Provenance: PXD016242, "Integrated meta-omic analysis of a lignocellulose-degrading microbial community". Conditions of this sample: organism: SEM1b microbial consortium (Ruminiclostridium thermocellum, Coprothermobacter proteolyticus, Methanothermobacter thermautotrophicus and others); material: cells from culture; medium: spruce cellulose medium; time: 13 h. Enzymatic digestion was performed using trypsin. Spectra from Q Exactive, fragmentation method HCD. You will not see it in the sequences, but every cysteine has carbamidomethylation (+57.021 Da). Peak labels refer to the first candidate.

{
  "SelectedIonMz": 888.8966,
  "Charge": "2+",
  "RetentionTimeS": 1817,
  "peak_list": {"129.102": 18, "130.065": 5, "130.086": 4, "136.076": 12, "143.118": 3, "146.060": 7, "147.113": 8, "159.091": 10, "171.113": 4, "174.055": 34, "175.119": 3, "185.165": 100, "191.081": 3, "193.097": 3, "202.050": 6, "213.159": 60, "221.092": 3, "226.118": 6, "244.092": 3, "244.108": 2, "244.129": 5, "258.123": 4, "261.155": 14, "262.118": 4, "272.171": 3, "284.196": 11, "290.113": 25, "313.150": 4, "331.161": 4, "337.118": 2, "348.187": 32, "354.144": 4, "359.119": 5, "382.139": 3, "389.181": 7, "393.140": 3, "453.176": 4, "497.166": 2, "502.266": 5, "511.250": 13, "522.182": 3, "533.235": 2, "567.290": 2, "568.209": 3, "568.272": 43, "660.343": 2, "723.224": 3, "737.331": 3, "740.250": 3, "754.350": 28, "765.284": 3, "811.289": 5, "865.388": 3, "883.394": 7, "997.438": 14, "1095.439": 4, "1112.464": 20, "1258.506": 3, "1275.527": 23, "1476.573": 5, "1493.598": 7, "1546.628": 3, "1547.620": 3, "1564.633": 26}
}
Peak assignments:
  147.113 y1 +K
  261.155 y2 +N
  348.187 y3 +S
  511.250 y4 +Y
  568.272 y5 +G
  754.350 y6 +W
  883.394 y7 +E
  997.438 y8 +N
  1112.464 y9 +D
  1275.527 y10 +Y
  1493.598 y11 +W(diox)
  1564.633 y12 +A
  213.159 b2 +LV
  284.196 b3 +A
  502.266 b4 +W(diox)
  129.102 y1-H2O
  130.086 y1-NH3
  244.129 y2-NH3
  331.161 y3-NH3
  737.331 y6-NH3
  865.388 y7-H2O
  1095.439 y9-NH3
  1258.506 y10-NH3
  1476.573 y11-NH3
  1546.628 y12-H2O
  185.165 a2
  143.118 internal VA-CO
  171.113 internal VA
  193.097 internal GY-CO
  221.092 internal GY
  244.092 internal NE
  244.108 internal WG
  262.118 internal AW(diox)-CO
  290.113 internal AW(diox)
  354.144 internal W(diox)Y-CO
  359.119 internal DNE
  382.139 internal W(diox)Y
  389.181 internal VAW(diox)
  393.140 internal YDN
  453.176 internal AW(diox)Y
  497.166 internal W(diox)YD
  522.182 internal YDNE
  136.076 imm Y
  159.091 imm W
  1547.620 y12-H2O iso1
First choice: LVAW(diox)YDNEWGYSNK (high)
Molecular formula: C82H109N19O26; Monoisotopic mass: 1775.7791 Da; Precursor error: -0.3 ppm; Intensity explained: 85%; Bond coverage: 12 of 13; Taxon: Acetivibrio thermocellus; Measured neutral mass: 1775.779 Da